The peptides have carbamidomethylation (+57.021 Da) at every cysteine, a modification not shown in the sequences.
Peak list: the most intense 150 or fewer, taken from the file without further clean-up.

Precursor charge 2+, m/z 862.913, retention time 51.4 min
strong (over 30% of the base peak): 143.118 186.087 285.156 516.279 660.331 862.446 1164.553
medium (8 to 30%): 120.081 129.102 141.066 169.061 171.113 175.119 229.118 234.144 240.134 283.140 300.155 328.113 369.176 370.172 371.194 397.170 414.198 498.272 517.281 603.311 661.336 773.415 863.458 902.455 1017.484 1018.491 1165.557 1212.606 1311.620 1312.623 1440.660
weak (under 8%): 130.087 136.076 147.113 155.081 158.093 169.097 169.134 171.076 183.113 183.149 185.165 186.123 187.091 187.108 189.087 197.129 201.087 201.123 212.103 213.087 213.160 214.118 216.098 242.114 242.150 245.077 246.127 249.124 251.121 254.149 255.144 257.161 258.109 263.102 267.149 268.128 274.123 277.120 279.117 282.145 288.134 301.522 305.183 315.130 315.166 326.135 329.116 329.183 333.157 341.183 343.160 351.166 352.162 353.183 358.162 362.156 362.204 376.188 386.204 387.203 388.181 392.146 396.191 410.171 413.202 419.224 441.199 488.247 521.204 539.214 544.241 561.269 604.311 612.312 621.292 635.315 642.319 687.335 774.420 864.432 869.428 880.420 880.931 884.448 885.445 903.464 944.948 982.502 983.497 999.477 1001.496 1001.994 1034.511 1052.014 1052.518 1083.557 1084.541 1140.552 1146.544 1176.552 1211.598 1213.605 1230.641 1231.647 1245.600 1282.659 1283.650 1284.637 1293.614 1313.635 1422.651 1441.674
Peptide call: ANVEFFDELGSPGGASK [0.99]
Matched intensity: 65%
Bonds covered: 15 of 16
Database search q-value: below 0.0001
Source protein: Ferredoxin (OGH68_23975, A0ABY6IB53)
Protein positions: 71-87
Species: Streptomyces peucetius
Precursor neutral mass: 1723.811 Da
Order not fixed by the main ion series: A1-N2
Fragment annotation: 120.081 = Imm-F; 129.102 = y1-H2O; 130.087 = y1-NH3; 143.118 = internal LG-CO; 147.113 = y1; 155.081 = internal PG; 158.093 = a2; 169.061 = b2-NH3; 171.113 = internal LG; 186.087 = b2; 186.123 = internal NV-CO; 187.091 = b2 iso1; 201.123 = internal VE-CO; 212.103 = internal PGG; 214.118 = internal NV; 216.098 = internal GAS; 229.118 = internal VE; 234.144 = y2; 242.114 = internal GSP; 245.077 = internal DE; 249.124 = internal EF-CO; 257.161 = a3; 263.102 = internal FD; 268.128 = b3-NH3; 277.120 = internal EF; 282.145 = internal ELG-H2O; 283.140 = internal PGGA; 285.156 = b3; 300.155 = internal ELG; 305.183 = y3; 343.160 = internal NVE; 358.162 = internal DEL; 362.204 = y4; 370.172 = internal PGGAS; 376.188 = internal VEF; 386.204 = a4; 392.146 = internal FDE; 396.191 = b4-H2O; 397.170 = b4-NH3; 410.171 = internal FFD; 414.198 = b4; 419.224 = y5; 498.272 = y6-H2O; 516.279 = y6; 517.281 = y6 iso1; 539.214 = internal EFFD; 544.241 = b5-NH3; 561.269 = b5; 603.311 = y7; 604.311 = y7 iso1; 642.319 = y8-H2O; 660.331 = y8; 661.336 = y8 iso1; 773.415 = y9; 774.420 = y9 iso1; 884.448 = y10-H2O; 885.445 = y10-H2O iso1; 902.455 = y10; 903.464 = y10 iso1; 999.477 = y11-H2O; 1017.484 = y11; 1018.491 = y11 iso1; 1146.544 = y12-H2O; 1164.553 = y12; 1165.557 = y12 iso1; 1293.614 = y13-H2O; 1311.620 = y13; 1312.623 = y13 iso1; 1313.635 = y13 iso2; 1422.651 = y14-H2O; 1440.660 = y14; 1441.674 = y14 iso1

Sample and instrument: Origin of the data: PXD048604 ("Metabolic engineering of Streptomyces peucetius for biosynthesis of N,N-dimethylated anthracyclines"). The sample is from Streptomyces peucetius subsp. caesius. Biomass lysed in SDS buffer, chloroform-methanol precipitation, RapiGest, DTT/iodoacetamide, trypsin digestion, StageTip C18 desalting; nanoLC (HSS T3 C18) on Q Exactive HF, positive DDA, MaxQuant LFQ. The proteins had been digested by trypsin. Fragmentation by HCD; spectra measured on Q Exactive HF.